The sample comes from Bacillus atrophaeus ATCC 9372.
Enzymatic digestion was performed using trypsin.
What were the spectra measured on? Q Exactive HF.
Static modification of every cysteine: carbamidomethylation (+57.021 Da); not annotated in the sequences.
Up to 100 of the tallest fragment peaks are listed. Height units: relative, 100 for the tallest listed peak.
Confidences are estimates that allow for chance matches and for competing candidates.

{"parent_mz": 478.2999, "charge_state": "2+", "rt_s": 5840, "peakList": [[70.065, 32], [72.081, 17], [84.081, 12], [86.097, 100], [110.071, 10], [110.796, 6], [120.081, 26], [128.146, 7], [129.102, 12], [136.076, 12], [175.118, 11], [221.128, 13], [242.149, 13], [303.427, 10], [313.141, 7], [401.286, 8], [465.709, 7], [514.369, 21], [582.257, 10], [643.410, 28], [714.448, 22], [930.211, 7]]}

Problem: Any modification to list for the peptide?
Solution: Negative.

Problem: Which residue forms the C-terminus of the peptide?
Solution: The residue is arginine (R).

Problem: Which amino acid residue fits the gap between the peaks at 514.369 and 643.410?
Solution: The gap amounts to 129.041; the matching residue is glutamate (E) at residue mass 129.043.

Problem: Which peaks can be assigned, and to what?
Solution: Imm-L/I at 86.097, y(1)+ at 175.118, b(3)+ at 242.149, y(3)+ at 401.286, y(4)+ at 514.369, y(5)+ at 643.410, y(6)+ at 714.448

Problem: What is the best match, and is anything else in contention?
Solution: AGLAEILIR - very strong